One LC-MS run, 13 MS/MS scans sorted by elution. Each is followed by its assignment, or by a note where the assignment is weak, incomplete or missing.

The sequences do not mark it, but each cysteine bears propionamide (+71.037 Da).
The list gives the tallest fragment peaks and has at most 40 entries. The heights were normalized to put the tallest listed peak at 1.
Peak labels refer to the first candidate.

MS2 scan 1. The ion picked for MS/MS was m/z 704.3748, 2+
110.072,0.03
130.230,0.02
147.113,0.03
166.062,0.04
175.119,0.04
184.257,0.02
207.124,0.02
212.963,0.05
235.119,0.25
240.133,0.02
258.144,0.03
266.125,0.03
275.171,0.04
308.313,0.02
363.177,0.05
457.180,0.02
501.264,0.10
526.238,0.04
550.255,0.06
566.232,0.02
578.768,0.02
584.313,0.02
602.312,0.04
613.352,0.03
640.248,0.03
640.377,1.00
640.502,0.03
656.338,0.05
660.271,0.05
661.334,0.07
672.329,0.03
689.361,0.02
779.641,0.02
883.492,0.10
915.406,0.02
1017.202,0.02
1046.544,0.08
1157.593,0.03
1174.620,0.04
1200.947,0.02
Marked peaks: no ion series assigned
First choice: unassigned
Seems to contain ions of: PHQYPALTPEQK (2+), giving y1 147.113, b2 235.119, y2 275.171, b3 363.177, y4 501.264, b4 526.238, y5 602.312, y8 883.492

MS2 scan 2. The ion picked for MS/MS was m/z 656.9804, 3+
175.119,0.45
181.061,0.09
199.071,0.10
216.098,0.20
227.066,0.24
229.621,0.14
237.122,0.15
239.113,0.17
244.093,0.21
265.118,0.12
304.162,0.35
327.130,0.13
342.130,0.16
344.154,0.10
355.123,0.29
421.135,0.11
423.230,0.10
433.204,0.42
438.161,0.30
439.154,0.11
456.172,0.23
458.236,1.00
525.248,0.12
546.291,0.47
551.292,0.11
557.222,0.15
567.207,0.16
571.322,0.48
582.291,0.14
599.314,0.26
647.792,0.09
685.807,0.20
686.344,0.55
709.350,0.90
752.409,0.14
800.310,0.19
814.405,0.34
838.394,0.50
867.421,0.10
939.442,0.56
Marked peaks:
ion	m/z
y1	175.119
y4 2+	229.621
y2	304.162
internal PED	342.130
y3-NH3	344.154
y4	458.236
internal PEDSQ	557.222
y5	571.322
b6-NH3	582.291
b6	599.314
y12 2+	685.807
y6	686.344
y7	814.405
First choice: VGVSQQPEDSQQDLPGER
ID confidence: 90%
Next best: none in contention
Formula: C80H129N25O33
Calculated mass: 1967.9185 Da
Bonds covered: 7 of 17
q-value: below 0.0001
Probably mixed in: EDQTEYLEER (2+), giving y3 433.204, y4 546.291, y5 709.350, y6 838.394, y7 939.442

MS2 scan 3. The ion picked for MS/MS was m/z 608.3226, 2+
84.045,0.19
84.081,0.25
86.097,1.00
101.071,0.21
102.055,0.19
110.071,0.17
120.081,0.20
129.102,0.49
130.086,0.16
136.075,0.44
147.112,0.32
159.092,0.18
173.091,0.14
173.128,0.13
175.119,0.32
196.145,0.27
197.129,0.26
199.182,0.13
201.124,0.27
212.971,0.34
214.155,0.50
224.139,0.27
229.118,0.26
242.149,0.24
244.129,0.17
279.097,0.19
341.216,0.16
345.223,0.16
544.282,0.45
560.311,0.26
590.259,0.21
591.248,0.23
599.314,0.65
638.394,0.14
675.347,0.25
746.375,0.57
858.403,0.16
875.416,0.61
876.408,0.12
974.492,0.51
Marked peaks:
ion	m/z
imm(E-H2O)	84.045
imm(L/I)	86.097
a1	101.071
imm(E)	102.055
y1	175.119
internal VE-CO	201.124
a2	214.155
b2-H2O	224.139
internal VE	229.118
b2	242.149
b3	341.216
y3	345.223
y10 2+	544.282
y5	560.311
p-H2O 2+	599.314
y6	675.347
y7	746.375
y8-NH3	858.403
y8	875.416
y9	974.492
First choice: QLVEADTNGLR
ID confidence: 99%
Next best: none in contention
Formula: C50H86N16O19
Calculated mass: 1214.6255 Da
Bonds covered: 8 of 10
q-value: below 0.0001

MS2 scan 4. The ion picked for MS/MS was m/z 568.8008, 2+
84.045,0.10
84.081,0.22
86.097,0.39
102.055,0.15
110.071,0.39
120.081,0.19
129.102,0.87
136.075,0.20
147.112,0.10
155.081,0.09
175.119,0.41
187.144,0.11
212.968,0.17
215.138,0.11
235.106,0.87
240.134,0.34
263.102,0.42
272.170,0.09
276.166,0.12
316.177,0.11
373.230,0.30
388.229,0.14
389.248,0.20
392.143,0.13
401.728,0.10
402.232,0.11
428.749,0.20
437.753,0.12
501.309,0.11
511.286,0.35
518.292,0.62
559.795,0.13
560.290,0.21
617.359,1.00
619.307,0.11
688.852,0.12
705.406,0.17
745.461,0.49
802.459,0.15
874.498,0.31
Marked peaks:
ion	m/z
imm(E-H2O)	84.045
imm(K-NH3)	84.081
imm(L/I)	86.097
imm(E)	102.055
imm(F)	120.081
y1	175.119
internal LT-CO	187.144
internal LT	215.138
a2	235.106
b2	263.102
y2	276.166
y6 2+	373.230
y3	389.248
b3	392.143
y7-H2O 2+	428.749
y7 2+	437.753
y8 2+	511.286
y4	518.292
p-H2O 2+	559.795
p-NH3 2+	560.290
y5	617.359
b5	619.307
y6	745.461
y7	874.498
First choice: DFEKVELTR
ID confidence: 99%
Next best: none in contention
Formula: C50H81N13O17
Calculated mass: 1135.5873 Da
Bonds covered: 8 of 8
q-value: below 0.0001

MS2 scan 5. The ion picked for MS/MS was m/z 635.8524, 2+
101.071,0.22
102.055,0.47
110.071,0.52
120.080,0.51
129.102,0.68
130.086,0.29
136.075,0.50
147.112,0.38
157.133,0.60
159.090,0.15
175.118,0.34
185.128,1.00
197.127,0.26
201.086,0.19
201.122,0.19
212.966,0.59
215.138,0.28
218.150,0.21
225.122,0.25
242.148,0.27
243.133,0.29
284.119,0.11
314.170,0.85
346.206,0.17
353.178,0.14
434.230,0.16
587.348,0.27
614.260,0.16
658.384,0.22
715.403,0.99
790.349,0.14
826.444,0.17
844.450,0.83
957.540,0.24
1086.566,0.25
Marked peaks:
ion	m/z
imm(Q)	101.071
imm(E)	102.055
y1-H2O	129.102
y1-NH3	130.086
y1	147.112
a2	157.133
b2	185.128
internal AE	201.086
y2-NH3	201.122
internal EL-CO	215.138
y2	218.150
internal EL-H2O	225.122
internal LQ	242.148
internal EL	243.133
b3	314.170
y3	346.206
y5	587.348
y6	658.384
y7	715.403
y8-H2O	826.444
y8	844.450
y9	957.540
y10	1086.566
First choice: LAELEGALQQAK
ID confidence: 99%
Next best: none in contention
Formula: C55H95N15O19
Calculated mass: 1269.6929 Da
Bonds covered: 9 of 11
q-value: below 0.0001

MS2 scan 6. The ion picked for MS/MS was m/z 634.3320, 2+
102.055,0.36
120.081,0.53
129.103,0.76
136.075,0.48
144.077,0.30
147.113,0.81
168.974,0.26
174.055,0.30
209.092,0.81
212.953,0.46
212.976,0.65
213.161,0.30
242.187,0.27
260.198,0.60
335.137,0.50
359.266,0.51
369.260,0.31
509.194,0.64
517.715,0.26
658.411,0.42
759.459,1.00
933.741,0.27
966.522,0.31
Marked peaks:
ion	m/z
imm(E)	102.055
y1-H2O	129.103
y1	147.113
b2	209.092
internal IV	213.161
y2-H2O	242.187
y2	260.198
y3	359.266
y6	658.411
y7	759.459
First choice: [Gln->pyro-Glu]-QPGNETADIVLK
ID confidence: 99%
Next best: none in contention
Formula: C55H90N14O20
Calculated mass: 1266.6456 Da
Bonds covered: 6 of 11
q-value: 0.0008

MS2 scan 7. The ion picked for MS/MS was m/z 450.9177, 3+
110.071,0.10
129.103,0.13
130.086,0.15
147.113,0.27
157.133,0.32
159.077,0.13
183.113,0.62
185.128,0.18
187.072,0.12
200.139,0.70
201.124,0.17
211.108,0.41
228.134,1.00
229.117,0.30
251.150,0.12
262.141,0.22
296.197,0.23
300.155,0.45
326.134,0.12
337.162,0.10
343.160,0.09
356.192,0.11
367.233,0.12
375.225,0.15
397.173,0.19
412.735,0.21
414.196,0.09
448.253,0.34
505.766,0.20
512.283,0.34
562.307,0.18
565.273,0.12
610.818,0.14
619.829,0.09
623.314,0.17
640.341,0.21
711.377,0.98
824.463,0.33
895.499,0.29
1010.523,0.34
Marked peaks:
ion	m/z
imm(H)	110.071
y1-H2O	129.103
y1-NH3	130.086
y1	147.113
internal AL-CO	157.133
internal DA-CO	159.077
internal AL	185.128
internal DA	187.072
a2	200.139
internal LD-CO	201.124
b2-NH3	211.108
b2	228.134
internal LD	229.117
internal HL	251.150
y2	262.141
internal LDA	300.155
internal AQH	337.162
internal NLD	343.160
y6 2+	356.192
y3	375.225
y7 2+	412.735
internal NLDA	414.196
y8 2+	448.253
y9 2+	505.766
y4	512.283
y10 2+	562.307
y11-NH3 2+	610.818
y5-NH3	623.314
y5	640.341
y6	711.377
y7	824.463
y8	895.499
y9	1010.523
First choice: LNLDALAQHLDK
ID confidence: 99%
Next best: none in contention
Formula: C59H99N17O19
Calculated mass: 1349.7303 Da
Bonds covered: 10 of 11
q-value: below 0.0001

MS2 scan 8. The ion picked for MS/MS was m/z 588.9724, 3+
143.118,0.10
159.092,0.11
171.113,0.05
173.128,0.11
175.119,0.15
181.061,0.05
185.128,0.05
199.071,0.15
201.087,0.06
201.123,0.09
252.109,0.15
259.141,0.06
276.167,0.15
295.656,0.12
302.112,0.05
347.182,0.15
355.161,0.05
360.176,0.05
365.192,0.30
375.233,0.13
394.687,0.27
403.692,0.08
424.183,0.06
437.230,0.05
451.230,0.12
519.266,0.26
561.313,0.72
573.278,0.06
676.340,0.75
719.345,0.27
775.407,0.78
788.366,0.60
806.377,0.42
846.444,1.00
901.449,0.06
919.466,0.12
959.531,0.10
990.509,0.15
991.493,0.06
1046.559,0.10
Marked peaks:
ion	m/z
y1	175.119
internal IA	185.128
internal AE	201.087
b7-H2O 2+	394.687
b7 2+	403.692
b8-H2O 2+	451.230
y6	775.407
b7-H2O	788.366
b7	806.377
y7	846.444
b8-H2O	901.449
b8	919.466
y8	959.531
b9	990.509
First choice: NPSDRHVIAETELQR
ID confidence: 80%
Next best: none in contention

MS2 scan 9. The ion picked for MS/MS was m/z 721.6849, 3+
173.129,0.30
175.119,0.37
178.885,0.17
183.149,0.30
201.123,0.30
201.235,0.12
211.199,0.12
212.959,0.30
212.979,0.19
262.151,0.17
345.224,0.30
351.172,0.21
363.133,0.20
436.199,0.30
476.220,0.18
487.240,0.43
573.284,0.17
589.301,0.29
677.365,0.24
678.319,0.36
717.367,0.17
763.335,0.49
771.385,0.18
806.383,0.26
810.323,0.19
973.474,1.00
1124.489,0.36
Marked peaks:
ion	m/z
y1	175.119
y3	345.224
b3	363.133
b4	476.220
y8 2+	487.240
b5	589.301
b6	717.367
y6	763.335
y8	973.474
First choice: TNM[Oxidation]LLQLDGSTPICEDIGR
ID confidence: 90%
Next best: none in contention
Formula: C89H151N25O33S2
Calculated mass: 2162.0348 Da
Bonds covered: 8 of 18
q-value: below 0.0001

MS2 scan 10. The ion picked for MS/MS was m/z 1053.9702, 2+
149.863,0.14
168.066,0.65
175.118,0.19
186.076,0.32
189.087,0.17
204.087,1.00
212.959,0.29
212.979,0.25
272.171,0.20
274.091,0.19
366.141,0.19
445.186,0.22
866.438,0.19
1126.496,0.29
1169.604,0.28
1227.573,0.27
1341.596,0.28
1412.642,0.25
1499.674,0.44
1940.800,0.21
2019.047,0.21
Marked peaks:
ion	m/z
y1	175.118
a2	189.087
b4	445.186
y7	866.438
y10	1227.573
y11	1341.596
y12	1412.642
y13	1499.674
First choice: DTLDYSANTMESALQYER
ID confidence: 90%
Next best: none in contention
Formula: C88H135N23O35S
Calculated mass: 2105.9212 Da
Bonds covered: 7 of 17
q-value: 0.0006

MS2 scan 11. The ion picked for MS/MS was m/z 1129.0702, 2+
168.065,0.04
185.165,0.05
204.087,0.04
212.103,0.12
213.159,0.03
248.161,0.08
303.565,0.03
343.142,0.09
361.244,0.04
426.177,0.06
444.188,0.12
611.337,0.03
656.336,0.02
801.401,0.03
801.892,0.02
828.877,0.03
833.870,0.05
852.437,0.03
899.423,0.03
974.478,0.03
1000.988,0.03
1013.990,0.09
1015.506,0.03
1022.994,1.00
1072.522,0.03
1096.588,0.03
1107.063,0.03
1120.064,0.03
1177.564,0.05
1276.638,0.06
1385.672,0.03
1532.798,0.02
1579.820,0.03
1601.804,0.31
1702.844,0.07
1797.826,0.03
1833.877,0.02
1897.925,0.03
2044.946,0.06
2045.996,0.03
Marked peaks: no ion series assigned
First choice: unidentified

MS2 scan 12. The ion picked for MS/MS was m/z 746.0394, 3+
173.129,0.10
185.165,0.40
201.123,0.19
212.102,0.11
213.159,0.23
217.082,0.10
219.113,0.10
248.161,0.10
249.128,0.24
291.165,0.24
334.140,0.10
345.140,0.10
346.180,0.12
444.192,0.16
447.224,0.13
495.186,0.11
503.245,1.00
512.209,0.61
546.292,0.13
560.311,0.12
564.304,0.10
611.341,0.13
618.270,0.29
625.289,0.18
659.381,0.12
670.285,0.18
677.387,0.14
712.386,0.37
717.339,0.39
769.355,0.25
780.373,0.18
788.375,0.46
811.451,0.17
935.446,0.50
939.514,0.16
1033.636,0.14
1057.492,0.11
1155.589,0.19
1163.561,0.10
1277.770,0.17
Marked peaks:
ion	m/z
a2	173.129
b2	201.123
internal FA	219.113
y3	291.165
b3-H2O	346.180
internal ADIF	447.224
y5	503.245
internal PGNGAD	512.209
b5-H2O	546.292
b5	564.304
y6	618.270
b6-H2O	659.381
b6	677.387
y7	717.339
y16 2+	780.373
y8	788.375
y9	935.446
y11	1163.561
First choice: VTYSLLPGNGADIFAVDPDSGK
ID confidence: 90%
Next best: none in contention
Formula: C100H154N24O34
Calculated mass: 2235.1059 Da
Bonds covered: 10 of 21
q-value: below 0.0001
Probably mixed in: LVPNMTPEVVSEQVTSYLTK (3+), giving b2 213.159, y2 248.161, y5 611.341, y6 712.386, y7 811.451, y8 939.514, y10 1155.589

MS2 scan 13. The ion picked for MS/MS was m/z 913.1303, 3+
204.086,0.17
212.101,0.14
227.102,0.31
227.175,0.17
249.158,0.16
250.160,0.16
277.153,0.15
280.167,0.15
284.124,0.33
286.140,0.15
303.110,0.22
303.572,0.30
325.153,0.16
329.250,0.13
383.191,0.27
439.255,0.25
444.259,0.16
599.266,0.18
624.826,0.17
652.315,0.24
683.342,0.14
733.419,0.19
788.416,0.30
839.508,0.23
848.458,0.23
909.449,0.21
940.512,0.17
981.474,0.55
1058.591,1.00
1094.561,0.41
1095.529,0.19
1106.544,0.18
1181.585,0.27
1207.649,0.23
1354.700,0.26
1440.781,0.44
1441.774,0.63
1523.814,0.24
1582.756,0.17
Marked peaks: no ion series assigned
First choice: not identified

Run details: Sample species: Bos taurus. The sample: strain: German Holstein; material: kidney cortex and medulla; medium: total mixed ration, 15% crude protein. The proteins were cleaved with trypsin. Instrument for these spectra: Q Exactive HF.